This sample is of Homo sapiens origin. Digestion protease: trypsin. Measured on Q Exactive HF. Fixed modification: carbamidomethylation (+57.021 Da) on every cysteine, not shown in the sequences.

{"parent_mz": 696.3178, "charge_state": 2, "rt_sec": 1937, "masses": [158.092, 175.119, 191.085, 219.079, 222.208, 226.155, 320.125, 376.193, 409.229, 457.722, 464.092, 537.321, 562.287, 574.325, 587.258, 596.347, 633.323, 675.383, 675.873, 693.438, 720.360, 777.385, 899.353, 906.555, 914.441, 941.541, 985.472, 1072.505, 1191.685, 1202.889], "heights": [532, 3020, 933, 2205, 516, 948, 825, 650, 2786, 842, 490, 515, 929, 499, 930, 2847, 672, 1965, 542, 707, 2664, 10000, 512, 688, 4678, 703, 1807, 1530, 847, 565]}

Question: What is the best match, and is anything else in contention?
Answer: SMTSAHGSASVNSR
Assignment confidence: confident, 99%
Not ruled out: none in contention

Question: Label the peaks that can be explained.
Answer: 158.09 y1-NH3+, 175.12 y1+, 191.09 a2+, 219.08 b2+, 320.13 b3+, 376.19 y3+, 457.72 y9++, 562.29 y5+, 633.32 y6+, 720.36 y7+, 777.39 y8+, 899.35 b10-H2O+, 914.44 y9+, 985.47 y10+, 1072.51 y11+

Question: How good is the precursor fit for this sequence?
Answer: Calc. m/z 696.3202, error -3.5 ppm.